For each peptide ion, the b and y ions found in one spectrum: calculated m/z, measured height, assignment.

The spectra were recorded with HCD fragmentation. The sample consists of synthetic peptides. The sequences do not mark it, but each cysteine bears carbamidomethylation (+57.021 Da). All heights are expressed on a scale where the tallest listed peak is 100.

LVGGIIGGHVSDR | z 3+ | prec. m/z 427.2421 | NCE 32
175.119;22 y1
213.160;13 b2
307.156;9 y5^2
327.203;4 b4
335.667;7 y6^2
364.178;23 y7^2
377.178;13 y3
420.720;34 y8^2
476.246;16 y4
477.262;5 y9^2
505.773;2 y10^2
534.283;10 y11^2
583.817;2 y12^2
613.305;8 y5
670.327;18 y6
727.348;100 y7
840.432;39 y8

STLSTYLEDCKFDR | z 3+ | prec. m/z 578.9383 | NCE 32
175.119;59 y1
189.087;52 b2
219.111;5 y3^2
290.146;8 y2
363.174;8 y5^2
420.687;5 y6^2
437.214;21 y3
485.208;17 y7^2
541.750;41 y8^2
565.309;9 y4
623.282;67 y9^2
673.806;54 y10^2
717.322;100 y11^2
725.340;35 y5
773.864;54 y12^2
840.367;52 y6
969.409;74 y7
1082.494;58 y8
1245.557;22 y9

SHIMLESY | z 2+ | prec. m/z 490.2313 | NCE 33
182.081;100 y1
225.098;64 b2
269.113;50 y2
338.182;81 b3
469.223;46 b4
582.307;31 b5
711.349;19 b6
798.381;4 b7

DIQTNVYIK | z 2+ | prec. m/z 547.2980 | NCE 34
147.113;75 y1
229.118;56 b2
260.197;50 y2
357.177;12 b3
423.260;100 y3
522.329;25 y4
636.372;31 y5
737.419;94 y6
865.478;81 y7

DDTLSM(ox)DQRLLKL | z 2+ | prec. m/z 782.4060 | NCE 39
132.102;4 y1
231.061;100 b2
260.197;38 y2
332.109;71 b3
373.281;3 y3
445.193;3 b4
486.365;1 y4
532.225;3 b5
642.466;7 y5
770.525;63 y6
885.552;13 y7
1032.587;4 y8
1078.447;4 b9
1119.619;9 y9

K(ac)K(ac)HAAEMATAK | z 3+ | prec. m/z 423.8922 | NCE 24
147.113;39 y1
195.621;4 y4^2
218.150;27 y2
239.642;40 b3^2
261.141;4 y5^2
275.161;74 b4^2
310.679;76 b5^2
319.198;31 y3
341.218;18 b2
375.201;100 b6^2
390.235;60 y4
396.700;5 y8^2
440.721;42 b7^2
465.229;18 y9^2
476.239;20 b8^2
478.277;89 b3
521.275;84 y5
526.763;15 b9^2
549.314;38 b4
550.282;33 y10^2
620.352;32 b5
650.318;90 y6
721.355;51 y7
749.394;66 b6
792.392;15 y8
880.435;10 b7
951.472;8 b8

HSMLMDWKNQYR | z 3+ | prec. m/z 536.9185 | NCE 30
175.119;8 y1
225.098;24 b2
338.182;6 y2
354.693;11 y5^2
356.139;8 b3
447.733;55 y6^2
466.241;12 y3
469.223;16 b4
505.246;4 y7^2
570.766;7 y8^2
572.257;2 b9^2
580.284;100 y4
600.263;6 b5
627.308;7 y9^2
692.829;9 y10^2
708.379;34 y5
715.290;53 b6
736.345;26 y11^2
894.458;10 y6
901.370;7 b7
1009.485;11 y7
1140.526;6 y8
1253.609;2 y9

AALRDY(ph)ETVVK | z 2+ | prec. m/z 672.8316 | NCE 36
143.081;6 b2
147.113;100 y1
246.181;78 y2
256.166;4 b3
345.250;6 y3
385.665;3 b6^2
412.267;12 b4
446.297;7 y4
450.187;8 b7^2
500.710;19 b8^2
545.252;2 y8^2
550.245;2 b9^2
601.794;2 y9^2
637.313;1 y10^2
770.323;9 b6
818.370;2 y6
899.366;37 b7
933.396;3 y7
1000.414;51 b8
1099.482;41 b9
1198.550;19 b10

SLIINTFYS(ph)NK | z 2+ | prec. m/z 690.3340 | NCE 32
147.113;5 y1
201.123;100 b2
261.156;9 y2
314.207;57 b3
427.292;4 b4
428.154;7 y3
591.217;4 y4
738.286;7 y5
839.333;11 y6
953.376;29 y7
1066.460;22 y8
1179.545;11 y9

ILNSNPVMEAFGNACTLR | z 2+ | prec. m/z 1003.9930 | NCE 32
175.119;7 y1
227.175;17 b2
288.203;3 y2
341.218;14 b3
389.251;5 y3
428.250;5 b4
542.293;10 b5
549.281;7 y4
620.318;8 y5
635.289;1 y11^2
639.346;2 b6
733.350;8 y13^2
734.361;7 y6
738.414;2 b7
791.383;35 y7
938.451;31 y8
998.498;1 b9
1009.488;41 y9
1138.531;39 y10
1269.571;48 y11
1368.640;11 y12
1465.693;100 y13
1579.736;11 y14
1666.768;7 y15
1780.811;3 y16

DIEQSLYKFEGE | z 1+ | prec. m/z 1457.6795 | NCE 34
148.060;2 y1
205.082;3 y2
229.118;22 b2
358.161;35 b3
481.193;13 y4
486.219;33 b4
573.251;80 b5
609.288;100 y5
686.336;26 b6
772.351;56 y6
849.399;17 b7
885.435;13 y7
972.467;11 y8
977.494;4 b8
1100.526;4 y9
1124.562;43 b9
1229.568;3 y10
1253.605;21 b10
1310.626;3 b11
1342.652;1 y11

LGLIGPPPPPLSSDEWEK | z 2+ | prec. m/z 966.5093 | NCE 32
147.113;10 y1
171.113;12 b2
276.155;7 y2
284.197;55 b3
454.302;3 b5
462.235;6 y3
545.756;6 y9^2
551.355;3 b6
591.277;9 y4
594.283;45 y10^2
642.809;58 y11^2
648.408;3 b7
691.335;72 y12^2
706.304;3 y5
739.862;51 y13^2
745.461;2 b8
768.372;5 y14^2
793.336;6 y6
880.368;7 y7
993.452;2 y8
1090.505;24 y9
1187.558;62 y10
1284.611;100 y11
1381.663;76 y12
1478.716;27 y13
1535.738;26 y14

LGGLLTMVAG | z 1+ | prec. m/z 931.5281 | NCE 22
341.218;7 b4
454.302;7 b5
478.233;7 y5
555.350;8 b6
686.391;48 b7
785.459;100 b8
856.496;77 b9

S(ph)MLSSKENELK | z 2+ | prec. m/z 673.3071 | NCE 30
147.113;32 y1
260.197;35 y2
299.046;16 b2
412.130;14 b3
424.230;4 y7^2
467.746;23 y8^2
503.282;9 y4
524.288;34 y9^2
589.808;21 y10^2
632.325;13 y5
760.420;14 y6
847.452;35 y7
934.484;100 y8
1047.568;18 y9
1086.417;7 b9